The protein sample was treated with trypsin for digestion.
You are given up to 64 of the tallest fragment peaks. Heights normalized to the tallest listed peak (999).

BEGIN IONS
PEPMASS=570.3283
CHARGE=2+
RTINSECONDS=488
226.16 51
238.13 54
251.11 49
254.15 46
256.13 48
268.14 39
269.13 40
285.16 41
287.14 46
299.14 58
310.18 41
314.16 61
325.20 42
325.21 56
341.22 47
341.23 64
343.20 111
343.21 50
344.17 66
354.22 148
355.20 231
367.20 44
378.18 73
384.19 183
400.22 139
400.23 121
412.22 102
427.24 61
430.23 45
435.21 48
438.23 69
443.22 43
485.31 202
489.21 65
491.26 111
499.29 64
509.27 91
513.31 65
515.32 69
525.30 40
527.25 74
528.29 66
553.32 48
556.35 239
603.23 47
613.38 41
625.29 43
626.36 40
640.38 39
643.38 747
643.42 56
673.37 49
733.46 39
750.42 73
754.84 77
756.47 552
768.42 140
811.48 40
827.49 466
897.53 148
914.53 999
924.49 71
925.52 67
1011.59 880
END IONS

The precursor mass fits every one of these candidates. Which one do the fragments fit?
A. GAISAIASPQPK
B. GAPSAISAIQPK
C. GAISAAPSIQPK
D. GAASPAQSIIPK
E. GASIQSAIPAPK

B. b and y ions matched to peaks: 5 for A, 9 for B, 5 for C, 4 for D and 2 for E.

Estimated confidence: 99%
Assigned peaks: y9 (914.53) | y10 (1011.59) | y6 (643.38) | y7 (756.47) | y8 (827.49) | y5 (556.35) | y3-NH3 (355.20) | y4 (485.31) | b5 (384.19) | y3-H2O (354.22) | b9 (768.42) | internal-SAIQ (400.22) | internal-AISA (343.20) | b9-H2O (750.42) | y6-NH3 (626.36)